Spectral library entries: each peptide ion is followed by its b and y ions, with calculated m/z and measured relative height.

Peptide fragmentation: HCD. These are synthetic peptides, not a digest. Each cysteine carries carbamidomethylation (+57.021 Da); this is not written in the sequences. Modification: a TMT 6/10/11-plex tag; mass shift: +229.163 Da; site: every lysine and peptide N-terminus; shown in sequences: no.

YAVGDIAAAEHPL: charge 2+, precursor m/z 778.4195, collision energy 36
BEGIN PEAKS
picco 229.155 int. 79 y2
picco 366.214 int. 14 y3
picco 393.234 int. 18 b1
picco 464.271 int. 25 b2
picco 495.256 int. 2 y4
picco 563.339 int. 26 b3
picco 566.293 int. 2 y5
picco 620.361 int. 7 b4
picco 637.330 int. 1 y6
picco 664.346 int. 11 b11++
picco 708.367 int. 1 y7
picco 712.872 int. 2 b12++
picco 735.387 int. 100 b5
picco 821.452 int. 2 y8
picco 848.472 int. 40 b6
picco 919.509 int. 42 b7
picco 990.546 int. 38 b8
picco 1061.583 int. 36 b9
picco 1190.625 int. 53 b10
picco 1327.684 int. 3 b11
END PEAKS

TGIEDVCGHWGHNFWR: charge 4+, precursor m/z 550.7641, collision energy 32
BEGIN PEAKS
picco 175.119 int. 11 y1
picco 331.218 int. 5 b1
picco 361.198 int. 10 y2
picco 380.188 int. 5 y5++
picco 380.514 int. 4 y8+++
picco 388.239 int. 68 b2
picco 399.521 int. 2 y9+++
picco 408.699 int. 2 y6++
picco 452.865 int. 15 y10+++
picco 485.888 int. 10 y11+++
picco 501.323 int. 91 b3
picco 501.738 int. 9 y7++
picco 508.267 int. 16 y3
picco 524.230 int. 4 y12+++
picco 526.916 int. 3 b12+++
picco 564.930 int. 3 b13+++
picco 567.244 int. 1 y13+++
picco 570.268 int. 26 y8++
picco 598.779 int. 41 y9++
picco 599.790 int. 10 b9++
picco 622.310 int. 26 y4
picco 630.366 int. 31 b4
picco 678.794 int. 92 y10++
picco 692.829 int. 1 b10++
picco 721.340 int. 9 b11++
picco 728.328 int. 22 y11++
picco 745.393 int. 100 b5
picco 759.369 int. 8 y5
picco 785.841 int. 31 y12++
picco 789.870 int. 2 b12++
picco 816.390 int. 30 y6
picco 844.461 int. 11 b6
picco 850.363 int. 9 y13++
picco 1002.469 int. 26 y7
picco 1004.492 int. 4 b7
picco 1061.513 int. 1 b8
picco 1139.528 int. 2 y8
picco 1196.550 int. 2 y9
END PEAKS

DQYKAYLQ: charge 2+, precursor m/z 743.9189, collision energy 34
BEGIN PEAKS
picco 147.076 int. 13 y1
picco 260.160 int. 7 y2
picco 345.197 int. 36 b1
picco 473.256 int. 17 b2
picco 497.292 int. 32 b4++
picco 532.811 int. 59 b5++
picco 614.342 int. 100 b6++
picco 636.319 int. 11 b3
picco 670.884 int. 48 b7++
picco 851.519 int. 6 y5
picco 993.577 int. 3 b4
picco 1014.582 int. 4 y6
picco 1064.614 int. 3 b5
picco 1142.641 int. 5 y7
picco 1227.677 int. 2 b6
END PEAKS

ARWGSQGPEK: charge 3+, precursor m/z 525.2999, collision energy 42
BEGIN PEAKS
picco 229.158 int. 23 b2++
picco 301.207 int. 13 b1
picco 301.689 int. 40 y3++
picco 322.198 int. 2 b3++
picco 330.200 int. 4 y4++
picco 350.708 int. 7 b4++
picco 376.276 int. 100 y1
picco 394.224 int. 9 b5++
picco 457.308 int. 11 b2
picco 458.254 int. 20 b6++
picco 486.764 int. 25 b7++
picco 505.318 int. 58 y2
picco 535.291 int. 13 b8++
picco 599.812 int. 28 b9++
picco 602.371 int. 59 y3
picco 637.346 int. 4 y9++
picco 643.388 int. 3 b3
picco 659.393 int. 74 y4
picco 787.451 int. 14 y5
picco 874.483 int. 3 y6
picco 915.500 int. 6 b6
picco 931.505 int. 6 y7
picco 972.521 int. 10 b7
picco 1117.584 int. 3 y8
picco 1198.617 int. 4 b9
END PEAKS